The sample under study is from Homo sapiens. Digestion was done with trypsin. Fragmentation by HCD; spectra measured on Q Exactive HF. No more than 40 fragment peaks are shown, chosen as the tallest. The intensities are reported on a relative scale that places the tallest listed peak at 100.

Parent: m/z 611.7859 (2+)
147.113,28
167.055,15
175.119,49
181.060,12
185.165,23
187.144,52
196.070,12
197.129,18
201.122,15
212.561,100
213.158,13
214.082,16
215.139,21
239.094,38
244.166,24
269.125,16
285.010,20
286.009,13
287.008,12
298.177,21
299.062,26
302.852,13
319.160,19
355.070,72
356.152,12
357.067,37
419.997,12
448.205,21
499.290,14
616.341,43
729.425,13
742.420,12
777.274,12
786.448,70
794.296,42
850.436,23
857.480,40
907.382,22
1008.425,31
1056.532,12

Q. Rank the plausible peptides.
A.
1. LTTINCEEGDK	very strong

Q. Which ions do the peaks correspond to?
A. 147.113 y1, 319.160 y3, 448.205 y4, 794.296 y7, 907.382 y8, 1008.425 y9, 215.139 b2, 777.274 y7-NH3, 197.129 b2-H2O, 298.177 b3-H2O, 187.144 a2

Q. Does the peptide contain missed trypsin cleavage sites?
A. Zero.

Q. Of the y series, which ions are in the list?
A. y1, y3, y4, y7, y8 and y9.

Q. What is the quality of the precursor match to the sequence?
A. Error +2.1 ppm vs. calculated m/z 611.7846.